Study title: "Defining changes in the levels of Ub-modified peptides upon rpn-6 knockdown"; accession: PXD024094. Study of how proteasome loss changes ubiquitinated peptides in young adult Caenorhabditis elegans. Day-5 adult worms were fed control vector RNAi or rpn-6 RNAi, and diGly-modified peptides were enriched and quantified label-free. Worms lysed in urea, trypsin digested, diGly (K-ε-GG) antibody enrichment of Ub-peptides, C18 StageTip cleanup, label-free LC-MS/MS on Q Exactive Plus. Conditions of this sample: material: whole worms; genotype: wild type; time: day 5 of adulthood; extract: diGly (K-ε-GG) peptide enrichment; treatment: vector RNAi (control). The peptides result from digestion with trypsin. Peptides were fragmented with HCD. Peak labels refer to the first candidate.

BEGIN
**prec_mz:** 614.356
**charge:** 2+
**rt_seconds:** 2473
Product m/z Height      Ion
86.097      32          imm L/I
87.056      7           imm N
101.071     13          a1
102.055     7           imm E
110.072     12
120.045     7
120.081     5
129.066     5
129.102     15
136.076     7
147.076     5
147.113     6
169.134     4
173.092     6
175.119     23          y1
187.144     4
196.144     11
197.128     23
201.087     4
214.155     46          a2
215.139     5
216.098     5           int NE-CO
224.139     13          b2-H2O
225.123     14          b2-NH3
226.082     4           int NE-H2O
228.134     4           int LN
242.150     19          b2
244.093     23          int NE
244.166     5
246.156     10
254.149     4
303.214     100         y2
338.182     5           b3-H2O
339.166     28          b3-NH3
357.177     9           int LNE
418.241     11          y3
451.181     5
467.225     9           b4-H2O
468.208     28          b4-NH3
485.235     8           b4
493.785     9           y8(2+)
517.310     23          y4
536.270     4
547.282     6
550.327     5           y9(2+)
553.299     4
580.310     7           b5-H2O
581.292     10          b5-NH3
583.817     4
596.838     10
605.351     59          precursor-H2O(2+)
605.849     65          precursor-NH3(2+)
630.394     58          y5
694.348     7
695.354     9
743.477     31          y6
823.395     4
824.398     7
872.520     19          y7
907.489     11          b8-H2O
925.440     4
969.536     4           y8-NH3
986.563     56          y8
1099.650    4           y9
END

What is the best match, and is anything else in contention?
QLNEIIVDKR
Estimated confidence: high, 99%

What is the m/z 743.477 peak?
The ion y6 gives the peak at m/z 743.477; it corresponds to the last 6 residues (IIVDKR), charge 1+.

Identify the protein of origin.
Vitellogenin-1 (vit-1, P55155), residues 528 to 537; it is shared, with other genes numbering 1.

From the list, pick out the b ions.
b2 and b4.